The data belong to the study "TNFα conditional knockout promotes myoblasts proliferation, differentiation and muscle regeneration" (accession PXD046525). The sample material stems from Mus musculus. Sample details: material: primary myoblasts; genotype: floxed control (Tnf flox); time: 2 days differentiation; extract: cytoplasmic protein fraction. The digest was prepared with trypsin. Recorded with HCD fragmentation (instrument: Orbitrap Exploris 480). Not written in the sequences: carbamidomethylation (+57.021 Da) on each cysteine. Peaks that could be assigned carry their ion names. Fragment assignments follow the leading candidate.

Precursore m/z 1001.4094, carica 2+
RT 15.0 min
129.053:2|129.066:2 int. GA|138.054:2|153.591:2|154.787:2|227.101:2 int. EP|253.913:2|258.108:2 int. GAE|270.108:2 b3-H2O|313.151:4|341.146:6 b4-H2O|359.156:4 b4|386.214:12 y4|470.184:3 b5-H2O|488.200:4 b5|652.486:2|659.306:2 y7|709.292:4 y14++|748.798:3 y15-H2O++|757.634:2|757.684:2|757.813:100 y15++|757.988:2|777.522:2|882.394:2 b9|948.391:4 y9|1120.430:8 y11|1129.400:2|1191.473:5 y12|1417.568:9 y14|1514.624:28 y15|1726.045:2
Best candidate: ETGAEPPEAGDCEASDGPGR - good
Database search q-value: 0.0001; Source protein: Family with sequence similarity 8, member A1 (Fam8a1, Q3URQ4); Location: 69-88; Species: Mus musculus; Order taken from the database: E1-A4, P7-E8, G10-D11, C12-E13, A14-D16, G17-R20